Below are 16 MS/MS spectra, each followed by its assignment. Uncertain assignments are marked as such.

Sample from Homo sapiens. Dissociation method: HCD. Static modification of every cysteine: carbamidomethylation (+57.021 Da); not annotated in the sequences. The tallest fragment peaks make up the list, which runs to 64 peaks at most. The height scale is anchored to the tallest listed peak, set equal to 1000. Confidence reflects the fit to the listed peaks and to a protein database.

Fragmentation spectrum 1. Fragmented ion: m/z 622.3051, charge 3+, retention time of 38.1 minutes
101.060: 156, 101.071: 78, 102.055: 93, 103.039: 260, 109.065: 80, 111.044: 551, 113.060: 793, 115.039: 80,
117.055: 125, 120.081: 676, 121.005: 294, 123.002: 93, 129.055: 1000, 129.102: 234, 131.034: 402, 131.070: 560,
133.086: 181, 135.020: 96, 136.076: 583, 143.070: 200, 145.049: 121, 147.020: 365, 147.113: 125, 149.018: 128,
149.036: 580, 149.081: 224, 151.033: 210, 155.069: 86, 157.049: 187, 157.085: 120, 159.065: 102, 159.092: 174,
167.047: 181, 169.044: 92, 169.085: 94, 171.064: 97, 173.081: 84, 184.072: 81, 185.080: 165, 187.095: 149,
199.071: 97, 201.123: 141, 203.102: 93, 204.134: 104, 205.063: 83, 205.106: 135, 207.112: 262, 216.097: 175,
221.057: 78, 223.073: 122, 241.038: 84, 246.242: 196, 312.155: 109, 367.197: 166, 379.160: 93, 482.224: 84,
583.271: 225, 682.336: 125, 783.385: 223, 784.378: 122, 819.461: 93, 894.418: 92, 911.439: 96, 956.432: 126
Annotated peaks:
147.113: y1
204.134: y2
367.197: y3
482.224: y4
583.271: y5
682.336: y6
783.385: y7
911.439: y8
129.102: y1-H2O
894.418: y8-NH3
199.071: b2-H2O
312.155: b3-H2O
102.055: a1
379.160: internal-SQY
101.071: imm(Q)
120.081: imm(F)
136.076: imm(Y)
Putative peptide: ESLVSQYFQTVTDYGK - 99%
Molecular formula: C84H125N19O29; Protein's organism: Homo sapiens; Order not fixed by the main ion series: E1-F8

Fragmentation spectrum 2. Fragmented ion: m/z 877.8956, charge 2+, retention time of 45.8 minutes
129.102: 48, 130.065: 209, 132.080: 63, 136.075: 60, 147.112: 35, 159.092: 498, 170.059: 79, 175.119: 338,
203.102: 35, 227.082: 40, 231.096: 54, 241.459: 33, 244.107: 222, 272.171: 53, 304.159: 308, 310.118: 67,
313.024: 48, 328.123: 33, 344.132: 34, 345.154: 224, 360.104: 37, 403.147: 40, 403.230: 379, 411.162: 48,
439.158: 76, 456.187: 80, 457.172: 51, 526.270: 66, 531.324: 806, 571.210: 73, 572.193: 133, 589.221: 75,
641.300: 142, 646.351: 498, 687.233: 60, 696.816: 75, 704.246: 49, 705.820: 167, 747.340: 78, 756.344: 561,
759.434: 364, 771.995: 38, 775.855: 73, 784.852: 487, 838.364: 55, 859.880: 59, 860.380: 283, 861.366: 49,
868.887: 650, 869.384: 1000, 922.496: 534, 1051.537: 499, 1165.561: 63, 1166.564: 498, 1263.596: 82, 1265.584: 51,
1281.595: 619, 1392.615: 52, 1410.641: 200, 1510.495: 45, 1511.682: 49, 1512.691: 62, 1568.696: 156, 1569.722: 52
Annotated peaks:
175.119: y1
304.159: y2
403.230: y3
531.324: y4
646.351: y5
759.434: y6
922.496: y7
1051.537: y8
526.270: y8++
1166.564: y9
1281.595: y10
641.300: y10++
1410.641: y11
705.820: y11++
1511.682: y12
756.344: y12++
1568.696: y13
784.852: y13++
244.107: b2
345.154: b3
589.221: b5
704.246: b6
1263.596: y10-H2O
1392.615: y11-H2O
696.816: y11-H2O++
747.340: y12-H2O++
775.855: y13-H2O++
456.187: b4-H2O
571.210: b5-H2O
868.887: parent-H2O++
869.384: parent-NH3++
203.102: internal-TE-CO
231.096: internal-TE
360.104: internal-EDD
403.147: internal-GTED
136.075: imm(Y)
159.092: imm(W)
1512.691: y12 isotope
Putative peptide: WGTEDDEYLDKVER - 99%
Molecular formula: C76H111N19O29; Protein's organism: Homo sapiens; Order not fixed by the main ion series: none

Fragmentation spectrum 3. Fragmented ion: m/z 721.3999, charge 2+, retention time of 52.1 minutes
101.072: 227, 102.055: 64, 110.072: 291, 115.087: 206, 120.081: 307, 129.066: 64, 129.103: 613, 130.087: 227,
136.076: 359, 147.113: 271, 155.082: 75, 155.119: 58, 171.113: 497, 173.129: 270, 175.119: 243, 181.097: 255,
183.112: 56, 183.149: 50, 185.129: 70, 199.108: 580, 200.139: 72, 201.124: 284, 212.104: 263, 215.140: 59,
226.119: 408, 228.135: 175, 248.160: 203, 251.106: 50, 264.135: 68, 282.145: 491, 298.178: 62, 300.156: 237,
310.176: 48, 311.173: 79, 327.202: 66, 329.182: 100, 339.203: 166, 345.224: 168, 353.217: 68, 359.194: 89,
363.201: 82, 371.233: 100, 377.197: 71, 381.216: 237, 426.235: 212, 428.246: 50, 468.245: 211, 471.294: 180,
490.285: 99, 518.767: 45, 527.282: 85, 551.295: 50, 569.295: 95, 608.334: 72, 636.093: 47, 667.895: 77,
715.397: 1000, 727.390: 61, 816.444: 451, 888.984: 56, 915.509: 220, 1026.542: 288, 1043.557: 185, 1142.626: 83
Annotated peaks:
147.113: y1
248.160: y2
377.197: y3
490.285: y4
715.397: y6
816.444: y7
915.509: y8
1043.557: y9
1142.626: y10
199.108: b2
300.156: b3
527.282: b5
727.390: b7
129.103: y1-H2O
130.087: y1-NH3
359.194: y3-H2O
1026.542: y9-NH3
181.097: b2-H2O
282.145: b3-H2O
381.216: b4-H2O
608.334: b6-H2O
171.113: a2
173.129: internal-TV-CO
183.112: internal-TV-H2O
200.139: internal-VQ-CO
201.124: internal-TV
226.119: internal-PQ
228.135: internal-VQ
298.178: internal-PTV
311.173: internal-TVQ-H2O
327.202: internal-VQV
329.182: internal-TVQ
339.203: internal-PQL
426.235: internal-PTVQ
428.246: internal-TVQV
468.245: internal-PQLE
569.295: internal-PQLET
101.072: imm(Q)
102.055: imm(E)
Putative peptide: TPTVQVTPQLETK - 99%
Molecular formula: C63H108N16O22; Protein's organism: Homo sapiens; Order not fixed by the main ion series: T1-P2, P8-Q9

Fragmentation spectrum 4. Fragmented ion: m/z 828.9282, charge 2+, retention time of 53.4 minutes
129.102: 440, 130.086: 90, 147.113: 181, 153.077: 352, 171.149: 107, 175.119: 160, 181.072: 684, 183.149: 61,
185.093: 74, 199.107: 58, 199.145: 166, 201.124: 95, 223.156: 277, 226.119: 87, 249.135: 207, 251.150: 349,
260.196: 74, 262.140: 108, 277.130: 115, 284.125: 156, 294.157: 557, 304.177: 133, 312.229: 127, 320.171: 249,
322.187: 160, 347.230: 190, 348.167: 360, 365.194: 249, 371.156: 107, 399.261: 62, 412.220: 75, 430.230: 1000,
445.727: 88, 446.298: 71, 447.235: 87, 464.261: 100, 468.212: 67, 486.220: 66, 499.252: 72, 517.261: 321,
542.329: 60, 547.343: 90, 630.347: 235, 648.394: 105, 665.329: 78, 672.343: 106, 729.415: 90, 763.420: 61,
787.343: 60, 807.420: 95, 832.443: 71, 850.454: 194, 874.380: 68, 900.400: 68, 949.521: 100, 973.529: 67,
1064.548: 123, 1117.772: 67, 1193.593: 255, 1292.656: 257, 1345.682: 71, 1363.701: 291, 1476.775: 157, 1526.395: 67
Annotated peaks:
147.113: y1
260.196: y2
347.230: y3
446.298: y4
547.343: y5
648.394: y6
763.420: y7
850.454: y8
949.521: y9
1064.548: y10
1193.593: y11
1292.656: y12
1363.701: y13
1476.775: y14
181.072: b1
294.157: b2
365.194: b3
464.261: b4
129.102: y1-H2O
130.086: y1-NH3
832.443: y8-H2O
1345.682: y13-H2O
153.077: a1
Putative peptide: (carb)-HLAVEDVSDTTVSLK - 99%
Molecular formula: C70H117N19O27; Protein's organism: Homo sapiens; Order not fixed by the main ion series: none

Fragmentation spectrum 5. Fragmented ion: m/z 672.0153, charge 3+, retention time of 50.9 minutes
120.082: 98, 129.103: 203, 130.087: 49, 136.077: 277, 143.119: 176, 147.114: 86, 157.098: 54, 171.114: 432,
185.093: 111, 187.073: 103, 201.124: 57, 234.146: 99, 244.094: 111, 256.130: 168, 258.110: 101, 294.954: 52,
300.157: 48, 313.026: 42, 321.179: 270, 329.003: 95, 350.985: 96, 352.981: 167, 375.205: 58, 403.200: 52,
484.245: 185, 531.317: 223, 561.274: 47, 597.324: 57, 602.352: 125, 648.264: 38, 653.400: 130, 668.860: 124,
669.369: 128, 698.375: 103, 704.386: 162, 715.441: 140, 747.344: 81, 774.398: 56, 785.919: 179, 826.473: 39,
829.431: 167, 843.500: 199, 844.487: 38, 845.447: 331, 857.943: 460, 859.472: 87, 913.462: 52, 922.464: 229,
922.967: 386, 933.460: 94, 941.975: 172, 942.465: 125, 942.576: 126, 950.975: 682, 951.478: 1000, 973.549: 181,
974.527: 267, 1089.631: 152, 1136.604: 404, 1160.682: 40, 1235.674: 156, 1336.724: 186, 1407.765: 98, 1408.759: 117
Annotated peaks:
845.447: y8
973.549: y9
1136.604: y10
1235.674: y11
1336.724: y12
668.860: y12++
1407.765: y13
704.386: y13++
785.919: y14++
829.431: y15++
857.943: y16++
922.464: y17++
950.975: y18++
171.114: b2
300.157: b3
187.073: y2-NH3
913.462: y17-H2O++
941.975: y18-H2O++
942.465: y18-NH3++
143.119: a2
201.124: internal-TV
244.094: internal-GEG
136.077: imm(Y)
922.967: y17++ isotope
951.478: y18++ isotope
1408.759: y13 isotope
Putative peptide: LGEGSYATVYKGISRIN(deam)GQ - 60%; or LGEGSYATVYKGISRINGQ(deam) - 35%
The peaks do not settle the modification site.
Protein's organism: Homo sapiens

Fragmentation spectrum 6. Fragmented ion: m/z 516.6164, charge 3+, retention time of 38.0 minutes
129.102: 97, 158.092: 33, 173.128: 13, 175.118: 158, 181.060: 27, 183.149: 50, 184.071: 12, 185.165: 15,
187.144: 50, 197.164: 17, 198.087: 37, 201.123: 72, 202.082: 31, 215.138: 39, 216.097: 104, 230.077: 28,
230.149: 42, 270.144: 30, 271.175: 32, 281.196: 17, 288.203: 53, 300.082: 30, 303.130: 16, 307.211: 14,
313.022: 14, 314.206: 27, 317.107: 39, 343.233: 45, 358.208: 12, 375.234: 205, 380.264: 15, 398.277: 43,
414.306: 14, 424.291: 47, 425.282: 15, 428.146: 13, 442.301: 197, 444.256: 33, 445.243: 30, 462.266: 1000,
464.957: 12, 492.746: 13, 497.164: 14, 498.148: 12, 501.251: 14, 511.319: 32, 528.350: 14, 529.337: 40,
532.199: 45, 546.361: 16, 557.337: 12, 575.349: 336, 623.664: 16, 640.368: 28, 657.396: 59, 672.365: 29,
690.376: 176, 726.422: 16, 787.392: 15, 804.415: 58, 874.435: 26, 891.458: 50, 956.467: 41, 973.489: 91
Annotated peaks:
175.118: y1
288.203: y2
375.234: y3
462.266: y4
575.349: y5
690.376: y6
804.415: y7
891.458: y8
230.149: b2
343.233: b3
442.301: b4
529.337: b5
657.396: b6
973.489: b9
158.092: y1-NH3
271.175: y2-NH3
358.208: y3-NH3
444.256: y4-H2O
445.243: y4-NH3
557.337: y5-H2O
672.365: y6-H2O
787.392: y7-NH3
501.251: y9-H2O++
424.291: b4-H2O
511.319: b5-H2O
640.368: b6-NH3
956.467: b9-NH3
414.306: a4
173.128: internal-LS-CO
184.071: internal-SN-H2O
187.144: internal-TL-CO
198.087: internal-SQ-H2O
201.123: internal-LS
202.082: internal-SN
215.138: internal-TL
216.097: internal-SQ
230.077: internal-ND
303.130: internal-SQS
314.206: internal-TLV
317.107: internal-SND
Putative peptide: KTLVSQSNDLSSLR - 99%
Molecular formula: C64H114N20O24; Protein's organism: Homo sapiens; Order not fixed by the main ion series: K1-T2

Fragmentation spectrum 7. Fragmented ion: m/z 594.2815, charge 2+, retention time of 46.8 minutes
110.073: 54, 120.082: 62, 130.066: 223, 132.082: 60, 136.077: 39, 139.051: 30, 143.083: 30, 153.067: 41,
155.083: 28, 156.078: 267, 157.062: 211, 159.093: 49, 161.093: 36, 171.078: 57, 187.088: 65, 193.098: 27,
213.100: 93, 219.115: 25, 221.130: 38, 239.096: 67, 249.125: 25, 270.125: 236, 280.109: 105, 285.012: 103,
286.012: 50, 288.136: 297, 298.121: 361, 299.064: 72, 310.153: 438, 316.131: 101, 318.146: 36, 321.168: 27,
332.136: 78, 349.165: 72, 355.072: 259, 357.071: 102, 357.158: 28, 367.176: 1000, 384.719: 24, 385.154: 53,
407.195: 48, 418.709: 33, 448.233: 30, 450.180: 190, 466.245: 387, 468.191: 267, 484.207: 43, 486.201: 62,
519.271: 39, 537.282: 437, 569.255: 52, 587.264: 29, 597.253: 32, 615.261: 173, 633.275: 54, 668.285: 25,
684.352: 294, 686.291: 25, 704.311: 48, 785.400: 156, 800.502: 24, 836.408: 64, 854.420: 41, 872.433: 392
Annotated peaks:
156.078: y1
213.100: y2
310.153: y3
367.176: y4
466.245: y5
537.282: y6
684.352: y7
785.400: y8
872.433: y9
316.131: b2
349.165: y4-H2O
854.420: y9-H2O
298.121: b2-H2O
385.154: b3-H2O
486.201: b4-H2O
633.275: b5-H2O
704.311: b6-H2O
288.136: a2
155.083: internal-GP
219.115: internal-FA
221.130: internal-TF-CO
249.125: internal-TF
407.195: internal-STFA
110.073: imm(H)
120.082: imm(F)
159.093: imm(W)
Putative peptide: EWSTFAVGPGH - 99%
Molecular formula: C55H74N14O16; Protein's organism: Homo sapiens; Order not fixed by the main ion series: E1-W2

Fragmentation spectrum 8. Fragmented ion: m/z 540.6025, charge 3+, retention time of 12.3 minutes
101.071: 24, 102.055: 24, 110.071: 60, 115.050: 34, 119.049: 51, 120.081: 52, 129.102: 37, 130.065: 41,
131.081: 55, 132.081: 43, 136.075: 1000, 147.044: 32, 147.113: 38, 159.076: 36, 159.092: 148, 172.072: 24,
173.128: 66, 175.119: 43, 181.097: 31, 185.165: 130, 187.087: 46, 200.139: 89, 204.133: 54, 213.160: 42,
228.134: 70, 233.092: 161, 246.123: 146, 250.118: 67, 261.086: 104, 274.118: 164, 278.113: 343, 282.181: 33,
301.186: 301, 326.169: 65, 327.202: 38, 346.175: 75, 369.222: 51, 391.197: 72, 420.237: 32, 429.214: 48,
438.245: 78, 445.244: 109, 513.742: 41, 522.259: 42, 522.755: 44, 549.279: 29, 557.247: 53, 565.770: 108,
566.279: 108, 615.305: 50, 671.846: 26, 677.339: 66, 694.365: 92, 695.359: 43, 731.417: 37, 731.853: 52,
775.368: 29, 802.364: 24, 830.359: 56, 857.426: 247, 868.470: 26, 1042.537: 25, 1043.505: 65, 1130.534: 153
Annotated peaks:
147.113: y1
204.133: y2
301.186: y3
438.245: y4
694.365: y6
857.426: y7
429.214: y7++
1043.505: y8
522.259: y8++
1130.534: y9
565.770: y9++
615.305: y10++
671.846: y11++
278.113: b2
391.197: b3
129.102: y1-H2O
420.237: y4-H2O
549.279: y5-NH3
677.339: y6-NH3
513.742: y8-NH3++
261.086: b2-NH3
250.118: a2
185.165: internal-LV-CO
200.139: internal-NL-CO
213.160: internal-LV
228.134: internal-NL
246.123: internal-SW-CO
274.118: internal-SW
327.202: internal-NLV
557.247: internal-YQQH
101.071: imm(Q)
110.071: imm(H)
136.075: imm(Y)
159.092: imm(W)
Putative peptide: YNLVSWYQQHPGK - 99%
Molecular formula: C76H106N20O20; Protein's organism: Homo sapiens; Order not fixed by the main ion series: Y1-N2

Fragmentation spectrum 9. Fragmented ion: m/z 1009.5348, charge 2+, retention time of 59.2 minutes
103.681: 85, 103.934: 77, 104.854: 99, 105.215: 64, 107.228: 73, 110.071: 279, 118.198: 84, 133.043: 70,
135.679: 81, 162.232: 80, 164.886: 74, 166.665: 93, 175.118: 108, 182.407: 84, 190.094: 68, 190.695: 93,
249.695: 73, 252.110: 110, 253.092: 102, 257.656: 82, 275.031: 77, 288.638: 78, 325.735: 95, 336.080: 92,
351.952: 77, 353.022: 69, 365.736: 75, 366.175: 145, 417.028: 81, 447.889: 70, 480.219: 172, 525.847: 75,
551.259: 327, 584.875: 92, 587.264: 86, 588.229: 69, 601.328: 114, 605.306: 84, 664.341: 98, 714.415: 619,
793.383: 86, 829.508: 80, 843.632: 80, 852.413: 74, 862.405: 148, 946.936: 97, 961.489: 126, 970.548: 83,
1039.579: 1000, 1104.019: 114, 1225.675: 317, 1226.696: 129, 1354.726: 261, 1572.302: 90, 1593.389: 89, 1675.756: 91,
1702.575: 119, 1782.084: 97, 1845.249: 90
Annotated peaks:
175.118: y1
601.328: y5
714.415: y6
1039.579: y9
1225.675: y11
1354.726: y12
366.175: b3
480.219: b4
551.259: b5
664.341: b6
793.383: b7
862.405: b8-H2O
252.110: internal-HN
253.092: internal-DH
110.071: imm(H)
Putative peptide: LDHNALESVPLN(deam)LPESLR - 99%
Molecular formula: C88H144N24O30; Protein's organism: Homo sapiens; Order not fixed by the main ion series: L1-H3, S8-V9, P10-N12, P14-L17

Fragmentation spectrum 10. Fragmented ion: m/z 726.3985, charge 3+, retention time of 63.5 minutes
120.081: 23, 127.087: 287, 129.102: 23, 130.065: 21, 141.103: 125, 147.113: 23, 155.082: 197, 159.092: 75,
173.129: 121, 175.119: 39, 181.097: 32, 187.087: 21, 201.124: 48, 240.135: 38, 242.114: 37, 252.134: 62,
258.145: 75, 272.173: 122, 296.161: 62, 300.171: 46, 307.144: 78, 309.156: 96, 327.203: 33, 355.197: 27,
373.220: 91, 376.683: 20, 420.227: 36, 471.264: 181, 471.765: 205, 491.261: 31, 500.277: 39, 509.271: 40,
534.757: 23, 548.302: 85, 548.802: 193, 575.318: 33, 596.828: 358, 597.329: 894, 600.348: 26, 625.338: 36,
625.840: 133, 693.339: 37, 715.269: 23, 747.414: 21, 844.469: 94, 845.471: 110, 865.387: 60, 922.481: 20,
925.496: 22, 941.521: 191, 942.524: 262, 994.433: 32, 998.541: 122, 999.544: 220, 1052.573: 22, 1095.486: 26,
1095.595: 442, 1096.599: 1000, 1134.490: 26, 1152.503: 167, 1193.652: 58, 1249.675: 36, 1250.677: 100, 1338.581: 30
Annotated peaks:
175.119: y1
272.173: y2
373.220: y3
600.348: y5
747.414: y6
844.469: y7
941.521: y8
471.264: y8++
998.541: y9
1095.595: y10
548.302: y10++
596.828: y11++
1249.675: y12
625.338: y12++
491.261: y9-NH3++
240.135: internal-SLG-H2O
252.134: internal-GPP
258.145: internal-SLG
309.156: internal-GPPG
355.197: internal-SLGP
120.081: imm(F)
471.765: y8++ isotope
Putative peptide: (ac)-VDVFPKSLGPPGPPFNITPR - 95%
Molecular formula: C103H157N25O27; Protein's organism: Homo sapiens; Order not fixed by the main ion series: V1-L8, N16-I17

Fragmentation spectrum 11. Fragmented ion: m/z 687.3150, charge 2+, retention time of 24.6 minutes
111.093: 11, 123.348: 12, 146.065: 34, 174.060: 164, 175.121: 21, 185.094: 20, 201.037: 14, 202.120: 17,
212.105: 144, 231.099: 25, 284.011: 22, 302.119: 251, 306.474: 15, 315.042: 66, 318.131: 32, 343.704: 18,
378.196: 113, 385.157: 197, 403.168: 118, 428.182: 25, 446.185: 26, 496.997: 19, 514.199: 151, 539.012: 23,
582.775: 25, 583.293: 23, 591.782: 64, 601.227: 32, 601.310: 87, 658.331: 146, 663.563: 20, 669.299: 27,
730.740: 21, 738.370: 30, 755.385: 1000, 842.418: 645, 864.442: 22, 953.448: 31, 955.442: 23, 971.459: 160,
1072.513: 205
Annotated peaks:
175.121: y1
601.310: y6
658.331: y7
755.385: y8
378.196: y8++
842.418: y9
971.459: y10
1072.513: y11
174.060: b1
302.119: b2
403.168: b3
583.293: y6-H2O
953.448: y10-H2O
591.782: y12-H2O++
385.157: b3-H2O
514.199: b4-H2O
601.227: b5-H2O
146.065: a1
185.094: internal-SP
231.099: internal-TE
318.131: internal-TES
Putative peptide: (ac)-MQTESPGPSGNAR - 99%
Molecular formula: C54H88N18O22S; Protein's organism: Homo sapiens; Order not fixed by the main ion series: P8-A12

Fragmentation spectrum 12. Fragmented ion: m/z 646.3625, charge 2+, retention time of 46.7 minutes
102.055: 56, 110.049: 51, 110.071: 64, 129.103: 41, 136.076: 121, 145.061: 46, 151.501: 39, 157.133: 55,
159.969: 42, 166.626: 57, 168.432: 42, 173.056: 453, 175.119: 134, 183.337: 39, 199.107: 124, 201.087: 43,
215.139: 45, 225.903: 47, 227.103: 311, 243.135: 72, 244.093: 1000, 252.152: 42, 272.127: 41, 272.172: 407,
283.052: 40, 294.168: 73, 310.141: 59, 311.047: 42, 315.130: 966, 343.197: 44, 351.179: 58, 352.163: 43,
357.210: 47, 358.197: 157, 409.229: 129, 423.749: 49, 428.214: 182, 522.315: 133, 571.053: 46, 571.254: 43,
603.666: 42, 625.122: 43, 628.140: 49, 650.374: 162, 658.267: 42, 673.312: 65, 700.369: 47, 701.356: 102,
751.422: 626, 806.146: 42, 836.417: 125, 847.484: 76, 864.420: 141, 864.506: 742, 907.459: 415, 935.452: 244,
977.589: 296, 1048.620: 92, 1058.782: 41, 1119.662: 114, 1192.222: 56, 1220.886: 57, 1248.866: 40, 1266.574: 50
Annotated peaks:
175.119: y1
272.172: y2
409.229: y3
522.315: y4
650.374: y5
751.422: y6
864.506: y7
977.589: y8
1048.620: y9
1119.662: y10
173.056: b1
244.093: b2
315.130: b3
428.214: b4
847.484: y7-NH3
423.749: y7-H2O++
145.061: a1
215.139: internal-LT
343.197: internal-LTQ
102.055: imm(E)
110.071: imm(H)
Putative peptide: (carb)-EAAILTQLHPR - 99%
Molecular formula: C56H94N18O17; Protein's organism: Homo sapiens; Order not fixed by the main ion series: none

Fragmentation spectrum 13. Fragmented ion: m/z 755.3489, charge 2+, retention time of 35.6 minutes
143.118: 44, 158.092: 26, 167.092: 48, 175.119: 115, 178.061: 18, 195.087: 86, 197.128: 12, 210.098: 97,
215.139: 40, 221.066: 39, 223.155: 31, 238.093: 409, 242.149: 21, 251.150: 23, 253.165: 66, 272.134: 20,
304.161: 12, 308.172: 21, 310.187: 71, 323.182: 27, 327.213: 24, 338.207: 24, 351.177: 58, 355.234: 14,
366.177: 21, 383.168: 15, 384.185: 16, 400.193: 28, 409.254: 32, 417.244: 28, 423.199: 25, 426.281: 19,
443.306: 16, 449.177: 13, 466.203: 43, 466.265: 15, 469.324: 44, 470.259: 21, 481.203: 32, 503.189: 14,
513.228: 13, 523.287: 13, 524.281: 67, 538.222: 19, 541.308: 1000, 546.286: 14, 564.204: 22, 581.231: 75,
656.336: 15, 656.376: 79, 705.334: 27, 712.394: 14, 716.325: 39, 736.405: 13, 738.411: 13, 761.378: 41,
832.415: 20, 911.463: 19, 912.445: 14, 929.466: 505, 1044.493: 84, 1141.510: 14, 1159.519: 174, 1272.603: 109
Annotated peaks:
175.119: y1
304.161: y2
417.244: y3
546.286: y4
761.378: y6
832.415: y7
929.466: y8
1044.493: y9
1159.519: y10
1272.603: y11
705.334: y12++
238.093: b2
351.177: b3
466.203: b4
581.231: b5
158.092: y1-NH3
656.336: y5-H2O
911.463: y8-H2O
912.445: y8-NH3
1141.510: y10-H2O
538.222: b10-H2O++
210.098: a2
323.182: a3
223.155: internal-HL-CO
251.150: internal-HL
366.177: internal-HLD
384.185: internal-PASQ
481.203: internal-HLDD
513.228: internal-PASQE
Putative peptide: (carb)-GHLDDPASQEIER - 99%
Molecular formula: C61H96N20O25; Protein's organism: Homo sapiens; Order not fixed by the main ion series: S8-Q9

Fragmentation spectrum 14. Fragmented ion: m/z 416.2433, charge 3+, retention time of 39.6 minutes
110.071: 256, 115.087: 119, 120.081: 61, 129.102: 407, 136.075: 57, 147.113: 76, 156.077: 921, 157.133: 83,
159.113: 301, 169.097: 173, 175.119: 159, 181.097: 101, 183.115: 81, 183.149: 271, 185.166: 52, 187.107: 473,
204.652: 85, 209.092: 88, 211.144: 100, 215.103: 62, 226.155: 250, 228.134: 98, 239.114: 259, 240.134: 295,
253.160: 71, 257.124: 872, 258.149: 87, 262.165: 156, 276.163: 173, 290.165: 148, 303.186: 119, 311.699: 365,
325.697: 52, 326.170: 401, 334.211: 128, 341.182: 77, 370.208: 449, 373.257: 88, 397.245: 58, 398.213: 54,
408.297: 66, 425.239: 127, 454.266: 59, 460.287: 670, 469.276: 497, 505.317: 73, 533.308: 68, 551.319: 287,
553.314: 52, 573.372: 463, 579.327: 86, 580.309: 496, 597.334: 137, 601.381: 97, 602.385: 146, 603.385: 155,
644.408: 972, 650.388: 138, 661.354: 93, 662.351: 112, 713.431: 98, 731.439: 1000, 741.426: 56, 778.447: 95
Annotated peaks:
156.077: y1
257.124: y2
370.208: y3
469.276: y4
597.334: y5
226.155: b2
551.319: b5
276.163: b5++
650.388: b6
325.697: b6++
778.447: b7
239.114: y2-H2O
579.327: y5-H2O
580.309: y5-NH3
290.165: y5-H2O++
533.308: b5-H2O
326.170: internal-PID
425.239: internal-PIDV
454.266: internal-KPID
110.071: imm(H)
Putative peptide: PKPIDVQVITH - 99%
Molecular formula: C57H95N15O16; Protein's organism: Homo sapiens; Order not fixed by the main ion series: P1-K2, P3-D5

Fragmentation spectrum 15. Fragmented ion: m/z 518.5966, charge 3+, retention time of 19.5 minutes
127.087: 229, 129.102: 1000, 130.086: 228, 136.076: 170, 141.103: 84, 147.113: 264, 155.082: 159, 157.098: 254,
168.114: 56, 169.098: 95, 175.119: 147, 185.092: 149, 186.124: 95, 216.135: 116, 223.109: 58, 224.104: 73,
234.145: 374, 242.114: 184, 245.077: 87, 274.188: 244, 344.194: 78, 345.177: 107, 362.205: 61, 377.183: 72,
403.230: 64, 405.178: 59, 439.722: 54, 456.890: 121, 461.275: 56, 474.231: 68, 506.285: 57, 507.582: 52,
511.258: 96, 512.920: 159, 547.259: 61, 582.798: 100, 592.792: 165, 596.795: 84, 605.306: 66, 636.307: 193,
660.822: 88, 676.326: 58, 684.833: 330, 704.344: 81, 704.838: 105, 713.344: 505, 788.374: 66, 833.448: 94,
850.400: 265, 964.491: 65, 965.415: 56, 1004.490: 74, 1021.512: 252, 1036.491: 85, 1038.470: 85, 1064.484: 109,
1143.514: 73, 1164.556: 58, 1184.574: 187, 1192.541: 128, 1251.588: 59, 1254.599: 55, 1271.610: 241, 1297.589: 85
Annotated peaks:
147.113: y1
234.145: y2
362.205: y3
461.275: y4
833.448: y7
964.491: y8
1021.512: y9
511.258: y9++
1184.574: y10
592.792: y10++
1271.610: y11
636.307: y11++
684.833: y12++
456.890: y12+++
713.344: y13++
186.124: b2
547.259: b10++
596.795: b11++
660.822: b12++
704.344: b13++
129.102: y1-H2O
130.086: y1-NH3
216.135: y2-H2O
344.194: y3-H2O
345.177: y3-NH3
1004.490: y9-NH3
676.326: y12-NH3++
704.838: y13-NH3++
168.114: b2-H2O
169.098: b2-NH3
474.231: b9-NH3++
512.920: parent-NH3+++
127.087: internal-GP-CO
155.082: internal-GP
157.098: internal-PS-CO
185.092: internal-PS
224.104: internal-GPS-H2O
242.114: internal-GPS
405.178: internal-GPSY
136.076: imm(Y)
Putative peptide: KGPSYGMSREVQSK - 99%
Molecular formula: C65H108N20O22S; Protein's organism: Homo sapiens; Order not fixed by the main ion series: S8-E10

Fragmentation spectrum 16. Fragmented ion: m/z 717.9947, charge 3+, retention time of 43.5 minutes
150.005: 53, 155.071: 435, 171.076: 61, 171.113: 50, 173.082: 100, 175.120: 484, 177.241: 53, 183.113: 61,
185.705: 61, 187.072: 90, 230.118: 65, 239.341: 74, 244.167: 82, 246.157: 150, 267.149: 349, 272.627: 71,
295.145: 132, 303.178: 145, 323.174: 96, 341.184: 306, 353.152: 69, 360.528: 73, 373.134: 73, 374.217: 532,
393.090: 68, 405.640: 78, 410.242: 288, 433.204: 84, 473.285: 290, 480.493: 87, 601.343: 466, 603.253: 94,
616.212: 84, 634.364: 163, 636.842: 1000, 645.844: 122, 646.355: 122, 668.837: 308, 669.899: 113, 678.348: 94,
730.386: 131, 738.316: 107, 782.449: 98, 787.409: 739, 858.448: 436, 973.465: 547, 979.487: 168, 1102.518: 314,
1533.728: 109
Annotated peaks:
175.120: y1
303.178: y2
374.217: y3
473.285: y4
601.343: y5
730.386: y6
787.409: y7
858.448: y8
973.465: y9
1102.518: y10
295.145: b2
738.316: b6
267.149: a2
171.113: internal-VA
187.072: internal-DA
373.134: internal-QED
Putative peptide: FFSQNNPSQEDAGEQVAQR - 99%
Molecular formula: C90H134N28O34; Protein's organism: Homo sapiens; Order not fixed by the main ion series: S3-N6, P7-Q9